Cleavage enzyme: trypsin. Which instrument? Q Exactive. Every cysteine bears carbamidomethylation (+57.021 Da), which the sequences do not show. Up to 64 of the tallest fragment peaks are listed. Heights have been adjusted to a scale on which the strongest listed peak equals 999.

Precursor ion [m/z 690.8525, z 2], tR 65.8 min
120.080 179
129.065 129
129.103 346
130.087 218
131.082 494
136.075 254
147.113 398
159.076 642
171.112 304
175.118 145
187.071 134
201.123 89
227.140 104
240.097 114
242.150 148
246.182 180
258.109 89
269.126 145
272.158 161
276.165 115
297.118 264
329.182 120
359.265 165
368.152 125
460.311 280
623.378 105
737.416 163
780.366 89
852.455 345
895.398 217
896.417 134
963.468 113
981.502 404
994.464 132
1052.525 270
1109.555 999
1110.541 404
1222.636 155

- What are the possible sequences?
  {"SALGAEDNYTLVK": "99%"}

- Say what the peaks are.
  y10: 1109.555
b2: 159.076
a2: 131.082
y8: 981.502
y1: 147.113
y1-H2O: 129.103
y7: 852.455
int(LG): 171.112
y4: 460.311
y9: 1052.525
immonium Y: 136.075
y1-NH3: 130.087
y2: 246.182
y3: 359.265
y6: 737.416
b3: 272.158
y11: 1222.636
int(ALG): 242.150
int(GA): 129.065
b4: 329.182
int(GAE-H2O): 240.097
y8-H2O: 963.468
y5: 623.378
int(GAE): 258.109

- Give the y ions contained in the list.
  y1, y2, y3, y4, y5, y6, y7, y8, y9, y10 and y11.